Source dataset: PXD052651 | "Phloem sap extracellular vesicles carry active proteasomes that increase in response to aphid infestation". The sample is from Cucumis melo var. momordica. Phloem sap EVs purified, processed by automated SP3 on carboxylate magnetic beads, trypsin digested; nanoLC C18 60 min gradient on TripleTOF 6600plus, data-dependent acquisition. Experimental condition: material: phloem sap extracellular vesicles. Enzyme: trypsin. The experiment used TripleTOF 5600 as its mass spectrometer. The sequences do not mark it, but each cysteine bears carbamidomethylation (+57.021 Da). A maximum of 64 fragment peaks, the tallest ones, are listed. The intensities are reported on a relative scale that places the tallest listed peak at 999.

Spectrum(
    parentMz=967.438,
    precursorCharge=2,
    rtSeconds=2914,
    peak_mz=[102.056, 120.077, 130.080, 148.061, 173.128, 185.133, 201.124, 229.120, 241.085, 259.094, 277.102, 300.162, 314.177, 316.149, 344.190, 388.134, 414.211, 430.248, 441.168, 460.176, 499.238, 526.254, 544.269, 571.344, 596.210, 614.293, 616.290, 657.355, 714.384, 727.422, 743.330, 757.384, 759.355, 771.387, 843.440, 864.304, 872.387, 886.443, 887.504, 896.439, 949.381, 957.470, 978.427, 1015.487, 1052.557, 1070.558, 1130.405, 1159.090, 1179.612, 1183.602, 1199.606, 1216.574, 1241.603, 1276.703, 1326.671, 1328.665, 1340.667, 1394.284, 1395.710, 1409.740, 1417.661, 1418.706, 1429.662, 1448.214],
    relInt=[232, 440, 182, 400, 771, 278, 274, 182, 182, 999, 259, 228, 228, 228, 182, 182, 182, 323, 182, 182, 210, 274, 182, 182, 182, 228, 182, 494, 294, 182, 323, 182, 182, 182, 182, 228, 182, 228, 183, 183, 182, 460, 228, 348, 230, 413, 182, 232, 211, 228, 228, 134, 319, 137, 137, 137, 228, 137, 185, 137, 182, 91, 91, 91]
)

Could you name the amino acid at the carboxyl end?
Glutamate, symbol E.

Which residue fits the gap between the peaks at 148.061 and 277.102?
Spacing 129.041 -> glutamate (E), residue mass 129.043.

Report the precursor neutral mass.
1932.861 Da, calculated as (m/z − 1.00728) × 2.

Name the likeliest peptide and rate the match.
ALEPFVNWLEEAEEEE 0.99

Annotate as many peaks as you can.
148.06 (y1) | 277.10 (y2) | 864.30 (y7) | 314.18 (b3) | 657.36 (b6) | 957.47 (b8) | 1070.56 (b9) | 1199.61 (b10) | 1328.67 (b11) | 259.09 (y2-H2O) | 388.13 (y3-H2O) | 1052.56 (b9-H2O) | 414.21 (int(NWL)) | 102.06 (Imm-E)

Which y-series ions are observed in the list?
y1, y2 and y7.

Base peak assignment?
That peak, m/z 259.094, is y2-H2O: the last 2 residues (EE), charge 1+ after loss of water.

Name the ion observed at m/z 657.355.
That's b6 at m/z 657.355, in other words the first 6 residues (ALEPFV), charge 1+.